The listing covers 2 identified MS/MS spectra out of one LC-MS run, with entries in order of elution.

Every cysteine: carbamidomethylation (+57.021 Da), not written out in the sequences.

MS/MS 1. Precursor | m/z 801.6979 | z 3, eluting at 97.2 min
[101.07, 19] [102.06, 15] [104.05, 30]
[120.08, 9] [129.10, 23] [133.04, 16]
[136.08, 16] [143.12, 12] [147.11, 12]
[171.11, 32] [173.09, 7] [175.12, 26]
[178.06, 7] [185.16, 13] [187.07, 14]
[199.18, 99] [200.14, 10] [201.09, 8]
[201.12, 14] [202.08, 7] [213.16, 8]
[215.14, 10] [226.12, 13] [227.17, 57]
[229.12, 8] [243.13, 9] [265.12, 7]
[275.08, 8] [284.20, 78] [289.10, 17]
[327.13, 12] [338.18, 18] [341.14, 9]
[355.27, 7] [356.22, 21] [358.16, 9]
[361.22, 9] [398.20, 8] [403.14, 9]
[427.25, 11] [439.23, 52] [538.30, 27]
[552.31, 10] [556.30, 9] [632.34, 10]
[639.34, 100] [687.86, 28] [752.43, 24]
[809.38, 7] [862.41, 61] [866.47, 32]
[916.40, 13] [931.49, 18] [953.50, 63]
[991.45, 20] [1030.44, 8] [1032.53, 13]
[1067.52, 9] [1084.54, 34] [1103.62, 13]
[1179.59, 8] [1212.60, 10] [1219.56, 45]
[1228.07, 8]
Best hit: LIEAEDNMNCQMSNITVTYR picked at isotope +1 - 90%
Peaks accounted for:
101.07 imm Q
102.06 imm E
104.05 imm M
133.04 imm C(cam)
136.08 imm Y
173.09 int. EA-CO
175.12 y1
199.18 a2
201.09 int. EA
201.12 int. TV
202.08 int. SN
215.14 int. IT
227.17 b2
243.13 int. IE
265.12 int. TY
275.08 int. NC
289.10 int. CQ
338.18 y2
356.22 b3
403.14 int. NCQ
427.25 b4
439.23 y3
538.30 y4
556.30 b5
639.34 y5
752.43 y6
866.47 y7
916.40 b8
953.50 y8
1030.44 b9
1067.52 y9-NH3
1084.54 y9
1212.60 y10

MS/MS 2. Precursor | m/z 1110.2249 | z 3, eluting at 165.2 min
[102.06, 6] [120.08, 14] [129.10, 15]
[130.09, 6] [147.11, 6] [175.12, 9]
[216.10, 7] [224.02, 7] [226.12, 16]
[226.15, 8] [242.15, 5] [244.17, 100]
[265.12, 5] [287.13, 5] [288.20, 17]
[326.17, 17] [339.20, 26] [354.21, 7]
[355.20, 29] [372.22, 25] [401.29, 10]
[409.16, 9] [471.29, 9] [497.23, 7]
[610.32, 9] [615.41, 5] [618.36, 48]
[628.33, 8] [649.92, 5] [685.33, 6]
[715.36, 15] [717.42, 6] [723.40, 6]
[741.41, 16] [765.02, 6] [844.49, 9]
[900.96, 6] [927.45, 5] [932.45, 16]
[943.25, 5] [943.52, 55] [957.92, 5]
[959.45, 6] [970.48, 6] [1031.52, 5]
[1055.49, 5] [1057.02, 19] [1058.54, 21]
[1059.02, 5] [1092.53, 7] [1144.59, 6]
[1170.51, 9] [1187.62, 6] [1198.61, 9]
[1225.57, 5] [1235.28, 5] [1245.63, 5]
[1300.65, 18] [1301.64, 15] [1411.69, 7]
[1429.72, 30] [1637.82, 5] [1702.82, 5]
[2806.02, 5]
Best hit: VAASASLSNMVLAPLQSMQQNQDPEVFVQPK picked at isotope +1 - 85%
Peaks accounted for:
102.06 imm E
120.08 imm F
129.10 y1-H2O
130.09 y1-NH3
147.11 y1
216.10 int. QS
226.12 int. QP
226.15 y2-H2O
242.15 b3
244.17 y2
326.17 int. PEV
339.20 int. PLQ
354.21 y3-H2O
355.20 y3-NH3
372.22 y3
471.29 y4
618.36 y5
685.33 int. PLQSMQ
717.42 y6
932.45 b10
943.52 y8
1031.52 b11
1057.02 y18++
1058.54 y9
1092.53 y19++
1144.59 b12
1198.61 y21++
1300.65 y11
1411.69 y12-NH3

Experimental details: The sample analysed here came from Homo sapiens. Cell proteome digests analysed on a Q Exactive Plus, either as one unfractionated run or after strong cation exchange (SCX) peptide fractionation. Sample conditions: method: strong cation exchange fractionation; extract: strong cation exchange peptide fraction; fraction: SCX fraction 4. Digestion was done with trypsin. MS/MS fragmentation: HCD.